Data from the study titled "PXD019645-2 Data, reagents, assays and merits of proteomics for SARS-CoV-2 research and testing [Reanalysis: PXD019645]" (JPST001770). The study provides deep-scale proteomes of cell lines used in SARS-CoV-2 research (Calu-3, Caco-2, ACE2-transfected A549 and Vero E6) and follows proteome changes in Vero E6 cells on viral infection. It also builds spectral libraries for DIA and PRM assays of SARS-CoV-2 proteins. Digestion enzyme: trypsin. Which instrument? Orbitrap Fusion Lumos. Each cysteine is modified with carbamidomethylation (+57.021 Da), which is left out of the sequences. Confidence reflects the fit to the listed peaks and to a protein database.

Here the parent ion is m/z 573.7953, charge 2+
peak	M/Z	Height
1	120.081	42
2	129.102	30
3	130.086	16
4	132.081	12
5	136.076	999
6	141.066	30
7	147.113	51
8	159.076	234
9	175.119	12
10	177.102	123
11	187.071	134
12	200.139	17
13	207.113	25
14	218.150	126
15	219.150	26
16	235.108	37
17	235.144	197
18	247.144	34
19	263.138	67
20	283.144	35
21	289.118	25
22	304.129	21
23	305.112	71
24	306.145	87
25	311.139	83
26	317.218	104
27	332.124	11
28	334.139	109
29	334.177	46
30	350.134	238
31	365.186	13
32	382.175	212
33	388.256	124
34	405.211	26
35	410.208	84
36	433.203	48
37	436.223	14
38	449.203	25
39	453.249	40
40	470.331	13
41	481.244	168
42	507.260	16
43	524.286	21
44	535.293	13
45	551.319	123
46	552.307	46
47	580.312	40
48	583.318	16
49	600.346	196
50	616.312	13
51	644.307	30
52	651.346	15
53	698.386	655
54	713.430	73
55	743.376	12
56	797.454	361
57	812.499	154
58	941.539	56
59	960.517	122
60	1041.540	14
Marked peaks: y1 at 147.113, y2 at 218.150, y3 at 317.218, y4 at 388.256, y5 at 551.319, y6 at 698.386, y7 at 797.454, y8 at 960.517, b2 at 187.071, b3 at 350.134, b4 at 449.203, y1-H2O at 129.102, y1-NH3 at 130.086, y2-H2O at 200.139, b3-H2O at 332.124, a2 at 159.076, internal AY-CO at 207.113, internal VF-CO at 219.150, internal AY at 235.108, internal YV-CO at 235.144, internal VF at 247.144, internal YV at 263.138, internal FY-CO at 283.144, internal FY at 311.139, internal AYV at 334.177, internal FYA at 382.175, internal YAVA at 405.211, internal YVF at 410.208, internal AYVF at 481.244, imm(F) at 120.081, imm(Y) at 136.076
Sequences that fit: {"DAYVFYAVAK": 0.99}
Calculated mass: 1145.5757 Da
Order not shown by the fragments: D1-A2